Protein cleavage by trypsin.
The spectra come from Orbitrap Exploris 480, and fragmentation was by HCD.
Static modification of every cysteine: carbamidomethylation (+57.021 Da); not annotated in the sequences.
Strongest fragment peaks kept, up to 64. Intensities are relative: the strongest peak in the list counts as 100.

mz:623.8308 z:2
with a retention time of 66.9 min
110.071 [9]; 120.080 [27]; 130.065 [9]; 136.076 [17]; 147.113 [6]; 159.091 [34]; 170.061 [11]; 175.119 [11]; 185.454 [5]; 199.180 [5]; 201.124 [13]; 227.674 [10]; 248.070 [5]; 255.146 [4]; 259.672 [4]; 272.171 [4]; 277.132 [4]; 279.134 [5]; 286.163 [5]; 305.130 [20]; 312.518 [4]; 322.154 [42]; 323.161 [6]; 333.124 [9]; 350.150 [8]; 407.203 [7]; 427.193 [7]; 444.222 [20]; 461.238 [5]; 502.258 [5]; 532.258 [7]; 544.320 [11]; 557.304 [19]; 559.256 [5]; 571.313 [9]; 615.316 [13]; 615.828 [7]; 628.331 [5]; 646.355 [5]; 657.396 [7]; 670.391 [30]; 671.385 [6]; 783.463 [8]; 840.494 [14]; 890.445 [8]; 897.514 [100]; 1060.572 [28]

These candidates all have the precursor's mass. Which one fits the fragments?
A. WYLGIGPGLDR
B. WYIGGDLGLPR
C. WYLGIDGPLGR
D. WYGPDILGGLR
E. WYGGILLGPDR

Choice E (WYGGILLGPDR). The b and y ion matches total 5 for A, 6 for B, 4 for C, 5 for D and 8 for E.

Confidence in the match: firm, 98%
Ion assignments:
136.076,imm. Y
159.091,imm. W
175.119,y1
322.154,a2
350.150,b2
427.193,y4-NH3
444.222,y4
557.304,y5
615.316,p-NH3++
670.391,y6
840.494,y8
897.514,y9
1060.572,y10